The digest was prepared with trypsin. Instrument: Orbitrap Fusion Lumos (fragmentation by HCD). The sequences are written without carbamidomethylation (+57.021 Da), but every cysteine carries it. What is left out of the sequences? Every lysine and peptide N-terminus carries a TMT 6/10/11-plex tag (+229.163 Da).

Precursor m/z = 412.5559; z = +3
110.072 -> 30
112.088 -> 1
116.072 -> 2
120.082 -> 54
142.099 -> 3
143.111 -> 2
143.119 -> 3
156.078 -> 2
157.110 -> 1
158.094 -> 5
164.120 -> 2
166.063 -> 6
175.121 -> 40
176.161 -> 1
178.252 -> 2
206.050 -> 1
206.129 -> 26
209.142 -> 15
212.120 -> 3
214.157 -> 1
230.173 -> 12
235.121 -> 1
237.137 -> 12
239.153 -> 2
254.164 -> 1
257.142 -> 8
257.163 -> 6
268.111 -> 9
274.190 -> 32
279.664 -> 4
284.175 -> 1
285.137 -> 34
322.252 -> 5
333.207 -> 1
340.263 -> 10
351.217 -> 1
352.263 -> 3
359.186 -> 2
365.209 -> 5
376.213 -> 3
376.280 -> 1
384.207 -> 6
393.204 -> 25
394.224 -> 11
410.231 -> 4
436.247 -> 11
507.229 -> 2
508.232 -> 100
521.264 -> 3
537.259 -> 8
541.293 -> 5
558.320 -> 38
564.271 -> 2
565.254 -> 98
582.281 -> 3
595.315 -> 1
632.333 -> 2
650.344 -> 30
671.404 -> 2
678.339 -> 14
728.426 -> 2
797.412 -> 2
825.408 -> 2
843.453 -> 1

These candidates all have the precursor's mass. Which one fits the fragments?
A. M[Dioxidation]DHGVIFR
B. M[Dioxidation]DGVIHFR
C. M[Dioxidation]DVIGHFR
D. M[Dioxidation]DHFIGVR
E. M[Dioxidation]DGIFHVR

Select E (M[Dioxidation]DGIFHVR). Counting the matched b and y ions gives 5 for A, 7 for B, 5 for C, 6 for D and 13 for E.

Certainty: strong, 90%
Matched peaks:
110.072,immonium H
112.088,immonium R-NH3
120.082,immonium F
157.110,y1-H2O
158.094,y1-NH3
175.121,y1
206.129,y3^2
209.142,int HV-CO
230.173,cleaved tag
237.137,int HV
257.142,int FH-CO
257.163,y2-NH3
274.190,y2
279.664,y4^2
285.137,int FH
365.209,a1
384.207,int FHV
393.204,b1
394.224,y3-NH3
508.232,b2
537.259,a3
541.293,y4-NH3
558.320,y4
565.254,b3
650.344,a4
671.404,y5
678.339,b4
728.426,y6
797.412,a5
825.408,b5
843.453,y7